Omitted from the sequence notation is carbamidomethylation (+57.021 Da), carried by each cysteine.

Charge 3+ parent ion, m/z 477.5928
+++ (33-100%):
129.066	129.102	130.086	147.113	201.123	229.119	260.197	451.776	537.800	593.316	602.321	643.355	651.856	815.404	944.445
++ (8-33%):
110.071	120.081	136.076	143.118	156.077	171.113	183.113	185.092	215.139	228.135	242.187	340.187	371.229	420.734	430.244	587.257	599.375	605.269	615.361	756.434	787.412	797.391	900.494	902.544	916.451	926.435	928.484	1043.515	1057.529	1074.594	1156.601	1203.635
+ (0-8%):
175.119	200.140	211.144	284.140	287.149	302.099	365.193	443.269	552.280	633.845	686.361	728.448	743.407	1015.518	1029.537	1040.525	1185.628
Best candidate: GAVEGDFRPLELK (confident, 99%)
Mods: none; Formula: C64H103N17O20; Error: +0.0 ppm; Matched intensity: 65%; Bond coverage: 7 of 12; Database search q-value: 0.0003; Order taken from the database: G1-A2, G5-D6, F7-R8, P9-E11
Peaks accounted for: 120.081 -> Imm-F, 129.066 -> b2, 129.102 -> y1-H2O, 130.086 -> y1-NH3, 143.118 -> internal-AV-CO, 147.113 -> y1, 171.113 -> internal-AV, 200.140 -> a3, 201.123 -> internal-VE-CO, 211.144 -> internal-PL, 228.135 -> b3, 229.119 -> internal-VE, 242.187 -> y2-H2O, 260.197 -> y2, 302.099 -> internal-EGD, 340.187 -> internal-PLE, 371.229 -> y3-H2O, 451.776 -> y7^2, 537.800 -> y9^2, 593.316 -> y10-H2O^2, 599.375 -> y5, 602.321 -> y10^2, 651.856 -> y11^2, 902.544 -> y7, 1074.594 -> y9, 1185.628 -> y10-H2O, 1203.635 -> y10

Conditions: Cleaved with trypsin. The instrument was Orbitrap Exploris 480, and the fragmentation method was HCD.